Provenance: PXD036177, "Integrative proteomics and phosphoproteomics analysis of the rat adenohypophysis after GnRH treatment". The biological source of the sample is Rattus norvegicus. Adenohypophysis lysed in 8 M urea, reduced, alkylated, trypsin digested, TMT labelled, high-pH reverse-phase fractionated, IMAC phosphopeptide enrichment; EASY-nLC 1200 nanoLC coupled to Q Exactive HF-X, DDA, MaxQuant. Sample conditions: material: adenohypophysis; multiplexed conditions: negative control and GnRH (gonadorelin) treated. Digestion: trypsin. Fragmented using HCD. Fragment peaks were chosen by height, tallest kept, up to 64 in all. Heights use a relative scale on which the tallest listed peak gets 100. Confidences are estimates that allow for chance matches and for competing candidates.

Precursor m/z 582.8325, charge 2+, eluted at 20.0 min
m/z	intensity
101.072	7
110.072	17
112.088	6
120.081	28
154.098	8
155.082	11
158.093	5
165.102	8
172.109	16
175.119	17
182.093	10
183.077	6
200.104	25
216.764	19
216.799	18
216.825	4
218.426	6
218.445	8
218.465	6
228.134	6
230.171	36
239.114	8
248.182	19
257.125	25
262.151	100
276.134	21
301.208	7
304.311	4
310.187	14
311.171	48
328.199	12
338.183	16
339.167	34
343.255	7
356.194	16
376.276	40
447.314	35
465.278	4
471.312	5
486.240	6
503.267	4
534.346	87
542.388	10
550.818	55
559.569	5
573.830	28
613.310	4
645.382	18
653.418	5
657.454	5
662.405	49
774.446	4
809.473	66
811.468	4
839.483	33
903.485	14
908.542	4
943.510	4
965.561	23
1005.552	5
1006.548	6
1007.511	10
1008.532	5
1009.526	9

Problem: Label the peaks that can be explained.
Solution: 376.276 is y1 +K[+229.1629], 447.314 is y2 +A, 534.346 is y3 +S, 662.405 is y4 +Q, 809.473 is y5 +F, 908.542 is y6 +V, 965.561 is y7 +G, 200.104 is b2 +QA, 257.125 is b3 +G, 356.194 is b4 +V, 503.267 is b5 +F, 645.382 is y4-NH3, 182.093 is b2-H2O, 183.077 is b2-NH3, 239.114 is b3-H2O, 338.183 is b4-H2O, 339.167 is b4-NH3, 486.240 is b5-NH3, 613.310 is b6-H2O, 101.072 is a1, 172.109 is a2, 328.199 is a4, 573.830 is p-H2O^2, 228.134 is AGV internal, 276.134 is FQ internal, 120.081 is F immonium, 230.171 is whole tag

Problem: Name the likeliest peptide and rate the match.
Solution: QAGVFQSAK[+229.1629]
Conf.: firm, 99%
Other contenders: none